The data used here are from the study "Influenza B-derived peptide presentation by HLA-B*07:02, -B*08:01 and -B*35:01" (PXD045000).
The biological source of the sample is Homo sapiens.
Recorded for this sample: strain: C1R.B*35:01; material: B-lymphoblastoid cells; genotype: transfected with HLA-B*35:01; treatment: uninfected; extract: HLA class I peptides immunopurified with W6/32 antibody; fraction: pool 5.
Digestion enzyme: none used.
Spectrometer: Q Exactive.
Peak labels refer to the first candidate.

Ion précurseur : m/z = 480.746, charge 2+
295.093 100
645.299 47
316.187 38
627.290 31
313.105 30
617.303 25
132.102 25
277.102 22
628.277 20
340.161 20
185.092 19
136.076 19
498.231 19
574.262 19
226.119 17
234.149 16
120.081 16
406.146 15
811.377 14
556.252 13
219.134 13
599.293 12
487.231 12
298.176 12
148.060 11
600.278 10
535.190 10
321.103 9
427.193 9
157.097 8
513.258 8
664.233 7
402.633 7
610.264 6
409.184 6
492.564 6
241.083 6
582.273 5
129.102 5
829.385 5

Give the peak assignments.
ion	m/z
y1+	132.102
y2+	219.134
y3+	316.187
b4+	487.231
b5+	574.262
b6+	645.299
b8+	829.385
y3-H2O+	298.176
b5-H2O+	556.252
b6-H2O+	627.290
b6-NH3+	628.277
b8-H2O+	811.377
a6+	617.303
internal PQN	340.161
internal PQNS	427.193
internal PQNSA	498.231
imm F	120.081

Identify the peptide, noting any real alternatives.
1. FPQNSAPSL	almost certain, 98%